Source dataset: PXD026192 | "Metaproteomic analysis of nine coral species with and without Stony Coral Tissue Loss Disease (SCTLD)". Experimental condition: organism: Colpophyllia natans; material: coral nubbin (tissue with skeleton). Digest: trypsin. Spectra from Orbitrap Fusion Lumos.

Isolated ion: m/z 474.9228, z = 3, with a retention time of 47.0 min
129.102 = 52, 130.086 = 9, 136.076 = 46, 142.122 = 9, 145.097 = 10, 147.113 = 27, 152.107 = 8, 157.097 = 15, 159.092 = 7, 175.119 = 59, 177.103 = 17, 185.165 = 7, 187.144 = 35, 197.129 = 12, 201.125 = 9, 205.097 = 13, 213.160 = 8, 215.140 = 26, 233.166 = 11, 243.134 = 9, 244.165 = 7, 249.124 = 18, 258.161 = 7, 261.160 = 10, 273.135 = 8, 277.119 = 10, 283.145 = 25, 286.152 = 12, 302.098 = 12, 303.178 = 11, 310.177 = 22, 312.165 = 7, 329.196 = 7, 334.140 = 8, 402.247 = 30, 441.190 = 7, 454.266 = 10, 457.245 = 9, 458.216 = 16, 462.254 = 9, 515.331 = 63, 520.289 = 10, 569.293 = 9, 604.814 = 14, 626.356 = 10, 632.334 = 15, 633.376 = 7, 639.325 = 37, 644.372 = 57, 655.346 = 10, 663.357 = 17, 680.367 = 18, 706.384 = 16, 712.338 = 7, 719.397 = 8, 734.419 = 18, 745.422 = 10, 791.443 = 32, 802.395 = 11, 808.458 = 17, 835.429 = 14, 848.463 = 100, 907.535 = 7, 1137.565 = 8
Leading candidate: LTADDVKEQIYK
Confidence in the match: 99%
Mods: none; Calculated monoisotopic mass: 1421.7402 Da; Bond coverage: 8 of 11; Precursor neutral mass: 1421.747 Da
Fragment annotation:
y1 147.113
y2 310.177
y5 680.367
y6 808.458
y7 907.535
y7^2 454.266
y9 1137.565
y9^2 569.293
y10^2 604.814
y11^2 655.346
b2 215.140
y1-H2O 129.102
y1-NH3 130.086
y6-NH3 791.443
b2-H2O 197.129
a2 187.144
ADD internal 302.098
imm. Y 136.076